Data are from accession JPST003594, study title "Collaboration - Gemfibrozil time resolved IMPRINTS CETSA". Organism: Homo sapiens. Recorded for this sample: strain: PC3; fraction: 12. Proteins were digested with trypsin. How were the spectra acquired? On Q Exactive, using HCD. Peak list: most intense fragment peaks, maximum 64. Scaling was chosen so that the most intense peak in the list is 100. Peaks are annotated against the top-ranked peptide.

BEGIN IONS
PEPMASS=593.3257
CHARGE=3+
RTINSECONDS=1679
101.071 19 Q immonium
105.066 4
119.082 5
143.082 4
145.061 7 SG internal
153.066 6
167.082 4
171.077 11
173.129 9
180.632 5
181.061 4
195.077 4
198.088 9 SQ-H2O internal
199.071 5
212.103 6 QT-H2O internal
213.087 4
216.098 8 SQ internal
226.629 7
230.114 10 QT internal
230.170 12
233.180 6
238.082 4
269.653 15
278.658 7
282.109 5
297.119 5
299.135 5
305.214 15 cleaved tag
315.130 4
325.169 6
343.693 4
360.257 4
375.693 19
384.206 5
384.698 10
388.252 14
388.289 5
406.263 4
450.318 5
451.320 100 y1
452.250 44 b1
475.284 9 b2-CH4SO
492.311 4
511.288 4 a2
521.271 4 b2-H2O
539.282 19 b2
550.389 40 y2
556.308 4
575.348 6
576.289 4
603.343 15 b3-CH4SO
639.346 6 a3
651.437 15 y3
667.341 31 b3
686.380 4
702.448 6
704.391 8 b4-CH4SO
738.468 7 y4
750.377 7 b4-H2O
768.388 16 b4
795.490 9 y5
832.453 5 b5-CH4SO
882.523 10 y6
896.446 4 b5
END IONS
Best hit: (tmtpro)-M(ox)SQTQSGSTVK(tmtpro), probability 99%
Mods: a TMTpro tag on the N-terminus, oxidation on M1 and a TMTpro tag on K11 | Calculated monoisotopic mass: 1776.9537 Da | Precursor error: +0.9 ppm | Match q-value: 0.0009 | Source protein: Protease 1 (P15636) | Taxon: Achromobacter lyticus | Neutral mass: 1776.955 Da | Peptide ends: one end was not made by the enzyme | Residues whose order the peaks leave open: none